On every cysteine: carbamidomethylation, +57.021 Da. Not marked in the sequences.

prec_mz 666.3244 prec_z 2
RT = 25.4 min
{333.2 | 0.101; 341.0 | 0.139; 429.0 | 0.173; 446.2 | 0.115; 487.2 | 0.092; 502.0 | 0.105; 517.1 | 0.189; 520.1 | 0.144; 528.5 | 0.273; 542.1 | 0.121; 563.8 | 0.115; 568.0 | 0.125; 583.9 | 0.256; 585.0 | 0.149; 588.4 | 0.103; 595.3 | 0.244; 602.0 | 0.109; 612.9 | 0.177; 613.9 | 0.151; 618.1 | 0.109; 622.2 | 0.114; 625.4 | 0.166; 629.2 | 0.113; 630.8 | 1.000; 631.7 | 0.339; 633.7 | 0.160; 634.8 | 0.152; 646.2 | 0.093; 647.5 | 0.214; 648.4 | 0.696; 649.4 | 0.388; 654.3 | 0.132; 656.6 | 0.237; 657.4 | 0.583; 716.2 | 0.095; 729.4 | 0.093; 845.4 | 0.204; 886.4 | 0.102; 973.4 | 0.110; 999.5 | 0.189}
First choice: AASEQEQAALDAK
How sure: 99%
Other candidates: n/a
Modified residues: none
Formula: C54H90N16O23
Calculated mass: 1330.6365 Da
Mass error: -1.7 ppm
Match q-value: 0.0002
Precursor neutral mass: 1330.634 Da
Stretches of unproven order: S3-E4, D11-K13
What each peak is:
m/z 333.2: y(3)
m/z 341.0: b(4)-H2O
m/z 446.2: y(4)
m/z 487.2: b(5)
m/z 517.1: y(5)
m/z 588.4: y(6)
m/z 595.3: y(11)++
m/z 630.8: y(12)++
m/z 657.4: precursor-H2O++
m/z 716.2: y(7)
m/z 845.4: y(8)
m/z 886.4: b(9)
m/z 973.4: y(9)
m/z 999.5: b(10)

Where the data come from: Proteins were digested with trypsin. Precursor fragmentation: CID. Expect fragment mass errors of up to 0.5 m/z.